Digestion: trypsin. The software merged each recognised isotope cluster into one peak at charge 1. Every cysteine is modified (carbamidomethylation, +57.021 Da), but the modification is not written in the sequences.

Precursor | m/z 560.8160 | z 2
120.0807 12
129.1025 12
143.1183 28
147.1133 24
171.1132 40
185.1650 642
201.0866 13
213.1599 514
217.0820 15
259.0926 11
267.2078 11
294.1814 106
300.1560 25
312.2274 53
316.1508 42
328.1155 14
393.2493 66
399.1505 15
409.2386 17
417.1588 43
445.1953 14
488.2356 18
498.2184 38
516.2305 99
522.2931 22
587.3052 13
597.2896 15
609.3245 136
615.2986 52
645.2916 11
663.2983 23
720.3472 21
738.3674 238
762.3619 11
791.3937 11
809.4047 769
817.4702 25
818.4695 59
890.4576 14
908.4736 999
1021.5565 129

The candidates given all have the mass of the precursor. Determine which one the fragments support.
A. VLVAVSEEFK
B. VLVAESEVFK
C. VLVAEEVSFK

Answer: B
b and y ions that find a matching peak: 8 for A, 11 for B and 9 for C.

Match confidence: 0.99
Peak annotations:
mz,ion
120.08,immonium F
129.10,y1-H2O
143.12,internal-VA-CO
147.11,y1
171.11,internal-VA
185.17,a2
201.09,internal-AE
213.16,b2
217.08,internal-ES
294.18,y2
300.16,internal-VAE
312.23,b3
316.15,internal-SEV
393.25,y3
417.16,internal-AESE
445.20,internal-ESEV
522.29,y4
609.32,y5
738.37,y6
791.39,y7-H2O
809.40,y7
890.46,y8-H2O
908.47,y8
1021.56,y9